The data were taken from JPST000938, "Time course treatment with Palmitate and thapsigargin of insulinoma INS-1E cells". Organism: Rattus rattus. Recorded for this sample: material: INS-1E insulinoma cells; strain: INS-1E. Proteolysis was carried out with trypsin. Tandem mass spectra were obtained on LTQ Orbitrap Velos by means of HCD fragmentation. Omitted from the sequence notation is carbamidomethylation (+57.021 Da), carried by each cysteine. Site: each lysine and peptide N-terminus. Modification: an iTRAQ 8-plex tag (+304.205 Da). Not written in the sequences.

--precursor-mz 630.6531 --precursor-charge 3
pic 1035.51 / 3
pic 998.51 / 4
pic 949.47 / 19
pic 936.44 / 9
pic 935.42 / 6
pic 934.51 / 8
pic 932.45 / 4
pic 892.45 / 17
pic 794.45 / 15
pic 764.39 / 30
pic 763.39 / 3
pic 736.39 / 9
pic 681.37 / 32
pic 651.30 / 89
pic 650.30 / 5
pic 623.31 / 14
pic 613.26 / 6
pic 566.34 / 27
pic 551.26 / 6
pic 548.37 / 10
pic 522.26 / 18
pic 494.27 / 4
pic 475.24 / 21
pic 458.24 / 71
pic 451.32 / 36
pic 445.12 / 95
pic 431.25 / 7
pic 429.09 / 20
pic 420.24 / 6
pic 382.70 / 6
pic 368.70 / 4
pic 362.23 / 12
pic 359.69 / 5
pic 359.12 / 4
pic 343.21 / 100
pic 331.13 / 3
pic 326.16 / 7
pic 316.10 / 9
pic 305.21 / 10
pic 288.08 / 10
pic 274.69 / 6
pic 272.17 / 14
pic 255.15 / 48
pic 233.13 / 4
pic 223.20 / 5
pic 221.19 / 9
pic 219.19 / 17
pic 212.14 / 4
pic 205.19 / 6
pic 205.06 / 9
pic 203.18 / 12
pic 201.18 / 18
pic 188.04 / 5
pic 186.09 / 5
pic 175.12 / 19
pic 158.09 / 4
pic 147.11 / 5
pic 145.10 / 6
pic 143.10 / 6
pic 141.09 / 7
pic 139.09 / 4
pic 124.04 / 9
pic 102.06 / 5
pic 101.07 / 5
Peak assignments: 101.07 = imm Q | 102.06 = imm E | 305.21 = cleaved tag | 362.23 = b1+ | 451.32 = y1+ | 494.27 = a2+ | 522.26 = b2+ | 566.34 = y2+ | 623.31 = a3+ | 651.30 = b3+ | 681.37 = y3+ | 736.39 = a4+ | 764.39 = b4+ | 794.45 = y4+ | 892.45 = b5+ | 932.45 = b6-NH3+ | 934.51 = y6-CH4SO+ | 949.47 = b6+ | 998.51 = y6+
Best match: GCEIQGM[+15.9949]LDDK - high, 99%
Modified residues: oxidation on M7; Theoretical neutral mass: 1888.9484 Da; Mass error: -5.8 ppm; Matched intensity: 36%; Protein: RNA helicase aquarius (Aqr, A6HP79); Neutral mass: 1888.937 Da; Order not fixed by the main ion series: none